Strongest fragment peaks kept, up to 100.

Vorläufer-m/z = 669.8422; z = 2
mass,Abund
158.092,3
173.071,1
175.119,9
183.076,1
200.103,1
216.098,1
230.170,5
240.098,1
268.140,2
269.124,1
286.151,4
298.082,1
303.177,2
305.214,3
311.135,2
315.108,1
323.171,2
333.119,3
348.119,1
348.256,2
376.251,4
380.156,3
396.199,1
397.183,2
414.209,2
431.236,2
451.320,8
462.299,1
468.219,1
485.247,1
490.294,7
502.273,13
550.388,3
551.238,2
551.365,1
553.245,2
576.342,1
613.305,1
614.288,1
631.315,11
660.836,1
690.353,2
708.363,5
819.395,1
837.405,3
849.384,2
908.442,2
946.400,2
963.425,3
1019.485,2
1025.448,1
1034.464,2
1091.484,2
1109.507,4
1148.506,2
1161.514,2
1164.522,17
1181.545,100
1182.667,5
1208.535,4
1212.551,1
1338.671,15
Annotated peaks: y1-NH3 (158.092); y1 (175.119); y2-NH3 (286.151); y2 (303.177); whole tag (305.214); a1 (348.256); b1 (376.251); y3-NH3 (414.209); y3 (431.236); a2 (462.299); y4-NH3 (485.247); b2 (490.294); y4 (502.273); y5-H2O (613.305); y5-NH3 (614.288); y5 (631.315); precursor-H2O++ (660.836); b3-H2O (690.353); b3 (708.363); b4-H2O (819.395); b4 (837.405); y6 (849.384); b5 (908.442); y7-NH3 (946.400); y7 (963.425); precursor (1338.671)
Top hit: [TMTpro]-ANW[Dioxidation]EAQQR, high, 90%
Modifications: a TMTpro tag on the N-terminus and dioxidation on W3
Chemical formula: C50[13C]7H88N16[15N]2O19
Precursor mass error: +3.7 ppm
Bond coverage: 7 of 7
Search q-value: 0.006
Measured neutral mass: 1337.670 Da
Order taken from the database: none

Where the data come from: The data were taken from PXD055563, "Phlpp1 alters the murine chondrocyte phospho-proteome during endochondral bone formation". The sample analysed here came from Mus musculus. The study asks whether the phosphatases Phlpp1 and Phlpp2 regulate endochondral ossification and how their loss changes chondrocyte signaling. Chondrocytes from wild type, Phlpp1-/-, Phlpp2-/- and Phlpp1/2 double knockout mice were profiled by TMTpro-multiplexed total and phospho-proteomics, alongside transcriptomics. The sample: material: chondrocytes; extract: total protein (unenriched); fraction: 04. Proteins were cut into peptides with trypsin. The instrument was Orbitrap Fusion Lumos.